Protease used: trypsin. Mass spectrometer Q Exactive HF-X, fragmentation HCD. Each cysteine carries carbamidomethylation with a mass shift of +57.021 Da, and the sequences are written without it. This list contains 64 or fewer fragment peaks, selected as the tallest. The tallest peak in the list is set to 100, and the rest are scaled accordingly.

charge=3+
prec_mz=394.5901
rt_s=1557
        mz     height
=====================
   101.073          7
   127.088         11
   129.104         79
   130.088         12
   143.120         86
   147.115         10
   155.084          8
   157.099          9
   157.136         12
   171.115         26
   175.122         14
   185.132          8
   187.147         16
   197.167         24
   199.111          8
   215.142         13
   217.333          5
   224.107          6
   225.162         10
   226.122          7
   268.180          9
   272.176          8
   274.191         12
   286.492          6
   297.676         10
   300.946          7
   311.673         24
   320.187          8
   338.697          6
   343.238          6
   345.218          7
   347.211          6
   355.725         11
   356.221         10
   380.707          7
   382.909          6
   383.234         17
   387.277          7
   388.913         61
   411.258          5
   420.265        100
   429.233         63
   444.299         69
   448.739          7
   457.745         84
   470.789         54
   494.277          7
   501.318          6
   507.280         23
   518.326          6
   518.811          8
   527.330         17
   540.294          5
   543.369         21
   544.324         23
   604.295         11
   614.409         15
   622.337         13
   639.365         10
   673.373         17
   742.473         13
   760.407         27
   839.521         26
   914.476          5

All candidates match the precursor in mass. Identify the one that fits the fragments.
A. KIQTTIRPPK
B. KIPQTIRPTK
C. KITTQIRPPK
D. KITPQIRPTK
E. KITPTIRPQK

KITPQIRPTK, candidate D. The matched b and y ions number 5 for A, 7 for B, 8 for C, 10 for D and 7 for E.

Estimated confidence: 0.99
Peak annotations:
101.073 → Imm-Q
129.104 → y1-H2O
130.088 → y1-NH3
147.115 → y1
225.162 → b2-NH3
343.238 → b3
345.218 → y3
388.913 → precursor-NH3^3
411.258 → y7-H2O^2
420.265 → y7^2
470.789 → y8^2
501.318 → y4
518.326 → b9^2
527.330 → y9^2
614.409 → y5
742.473 → y6
839.521 → y7
Another precursor seems to contribute: GIVGPSEGSKPR/3 at m/z 395.22, with b2 171.115, y1 175.122, y2 272.176, y5 544.324, y6 673.373, y7 760.407, y9 914.476